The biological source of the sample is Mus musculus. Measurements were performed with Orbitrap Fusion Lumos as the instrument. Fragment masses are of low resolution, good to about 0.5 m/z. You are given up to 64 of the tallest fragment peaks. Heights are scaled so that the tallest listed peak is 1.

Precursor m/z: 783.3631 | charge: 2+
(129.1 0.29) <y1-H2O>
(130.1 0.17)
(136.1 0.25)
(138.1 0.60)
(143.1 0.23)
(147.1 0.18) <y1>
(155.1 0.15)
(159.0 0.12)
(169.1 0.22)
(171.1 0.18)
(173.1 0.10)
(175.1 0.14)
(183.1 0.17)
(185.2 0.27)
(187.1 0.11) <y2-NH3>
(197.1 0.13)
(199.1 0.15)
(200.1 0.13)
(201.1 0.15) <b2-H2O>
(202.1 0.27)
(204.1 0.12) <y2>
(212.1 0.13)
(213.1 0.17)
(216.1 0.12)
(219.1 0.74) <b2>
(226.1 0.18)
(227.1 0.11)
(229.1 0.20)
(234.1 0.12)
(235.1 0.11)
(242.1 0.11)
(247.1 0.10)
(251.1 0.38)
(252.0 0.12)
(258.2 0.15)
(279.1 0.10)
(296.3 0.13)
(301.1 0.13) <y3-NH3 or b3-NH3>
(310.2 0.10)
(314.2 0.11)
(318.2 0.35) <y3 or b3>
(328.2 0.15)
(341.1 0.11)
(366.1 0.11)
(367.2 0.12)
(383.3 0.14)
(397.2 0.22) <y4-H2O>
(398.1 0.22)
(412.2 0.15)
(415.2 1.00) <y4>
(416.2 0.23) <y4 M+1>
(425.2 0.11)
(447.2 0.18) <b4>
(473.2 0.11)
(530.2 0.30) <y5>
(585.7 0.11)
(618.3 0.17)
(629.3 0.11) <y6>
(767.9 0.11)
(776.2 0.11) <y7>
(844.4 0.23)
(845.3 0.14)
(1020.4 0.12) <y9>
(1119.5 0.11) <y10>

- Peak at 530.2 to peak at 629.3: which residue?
  The gap equals 99.1 and corresponds to valine (V), which has a residue mass of 99.1.

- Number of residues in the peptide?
  14 amino acid residues.

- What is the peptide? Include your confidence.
  AM[+15.9949]VEVEDFVDPNGK (confidence 99%)

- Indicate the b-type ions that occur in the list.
  b2 and b4.

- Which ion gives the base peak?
  The ion y4 gives the peak at m/z 415.2; it corresponds to the last 4 residues (PNGK), charge 1+.